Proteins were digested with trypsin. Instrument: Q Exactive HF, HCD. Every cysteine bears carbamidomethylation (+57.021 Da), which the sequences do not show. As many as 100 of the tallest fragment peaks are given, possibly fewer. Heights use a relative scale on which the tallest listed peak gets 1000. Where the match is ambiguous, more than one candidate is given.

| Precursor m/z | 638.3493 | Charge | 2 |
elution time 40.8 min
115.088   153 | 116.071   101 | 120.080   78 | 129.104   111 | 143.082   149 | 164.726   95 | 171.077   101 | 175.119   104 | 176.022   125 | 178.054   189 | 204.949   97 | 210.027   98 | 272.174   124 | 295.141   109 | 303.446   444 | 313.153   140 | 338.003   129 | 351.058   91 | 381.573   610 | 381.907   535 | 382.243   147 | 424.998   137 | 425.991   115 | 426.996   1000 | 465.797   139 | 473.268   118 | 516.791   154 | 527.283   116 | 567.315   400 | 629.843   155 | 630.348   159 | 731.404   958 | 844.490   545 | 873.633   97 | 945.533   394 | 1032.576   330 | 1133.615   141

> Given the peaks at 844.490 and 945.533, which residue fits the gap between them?
The match is threonine (T): gap 101.043, residue mass 101.048.

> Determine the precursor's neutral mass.
The calculation (m/z − 1.00728) × 2 returns 1274.684 Da.

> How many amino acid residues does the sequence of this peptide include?
Residue count: 12.

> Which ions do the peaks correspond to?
{"175.119": "y1+", "272.174": "y2+", "630.348": "y5+", "731.404": "y6+", "844.490": "y7+", "945.533": "y8+", "473.268": "y8++", "1032.576": "y9+", "516.791": "y9++", "1133.615": "y10+", "567.315": "y10++", "143.082": "b2+", "313.153": "b4-H2O+", "527.283": "b6-H2O+", "115.088": "a2+", "629.843": "p-NH3++"}

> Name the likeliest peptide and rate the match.
AATSTITKETPR
Estimated confidence: 99%
Not ruled out: none